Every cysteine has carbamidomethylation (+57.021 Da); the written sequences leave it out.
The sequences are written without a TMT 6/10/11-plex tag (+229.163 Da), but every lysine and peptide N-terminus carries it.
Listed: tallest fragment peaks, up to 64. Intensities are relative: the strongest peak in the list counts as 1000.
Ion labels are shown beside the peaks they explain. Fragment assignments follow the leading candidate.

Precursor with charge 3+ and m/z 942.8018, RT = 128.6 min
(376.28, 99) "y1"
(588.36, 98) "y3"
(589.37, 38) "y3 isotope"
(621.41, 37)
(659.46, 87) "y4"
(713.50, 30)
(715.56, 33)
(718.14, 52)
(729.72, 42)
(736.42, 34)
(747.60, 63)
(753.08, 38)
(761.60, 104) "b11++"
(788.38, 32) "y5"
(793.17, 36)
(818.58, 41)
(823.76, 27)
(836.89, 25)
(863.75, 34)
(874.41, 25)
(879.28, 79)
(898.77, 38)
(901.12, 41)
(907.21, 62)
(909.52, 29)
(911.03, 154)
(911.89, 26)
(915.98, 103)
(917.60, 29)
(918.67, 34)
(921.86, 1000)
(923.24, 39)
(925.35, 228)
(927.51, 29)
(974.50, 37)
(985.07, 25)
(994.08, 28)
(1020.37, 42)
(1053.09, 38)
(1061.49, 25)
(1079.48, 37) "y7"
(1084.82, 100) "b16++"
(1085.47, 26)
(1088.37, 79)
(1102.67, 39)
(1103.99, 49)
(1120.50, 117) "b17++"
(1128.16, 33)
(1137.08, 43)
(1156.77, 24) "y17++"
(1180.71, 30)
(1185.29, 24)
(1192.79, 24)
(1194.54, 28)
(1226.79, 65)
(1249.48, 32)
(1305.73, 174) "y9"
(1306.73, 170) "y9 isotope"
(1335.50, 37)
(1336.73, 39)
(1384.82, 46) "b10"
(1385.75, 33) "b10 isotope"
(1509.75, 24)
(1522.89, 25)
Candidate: TLAQAM[Oxidation]MYTQHPEQYEAPDK
ID confidence: 50%
Competing matches: TLAQAMM[Oxidation]YTQHPEQYEAPDK [50%]
Positional isomers that this scan does not fully resolve.
Protein: Transportin-2 (TNPO2, O14787)
Location: 616-635
Organism: Homo sapiens
Measured neutral mass: 2825.384 Da

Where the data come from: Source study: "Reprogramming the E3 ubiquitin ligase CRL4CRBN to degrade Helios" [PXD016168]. In terms of species, the sample is from Homo sapiens. Recorded for this sample: run type: fraction series; strain: Jurkat; material: cells; health: T-cell acute lymphoblastic leukemia cell line; time: 4 hours; tmt channels: vehicle (DMSO) x3, ALV1 1 µM, ALV2 1 µM; fraction: 13. enzyme=trypsin. Measured on Orbitrap Fusion Lumos (CID). Fragment masses are of low resolution, good to about 0.5 m/z.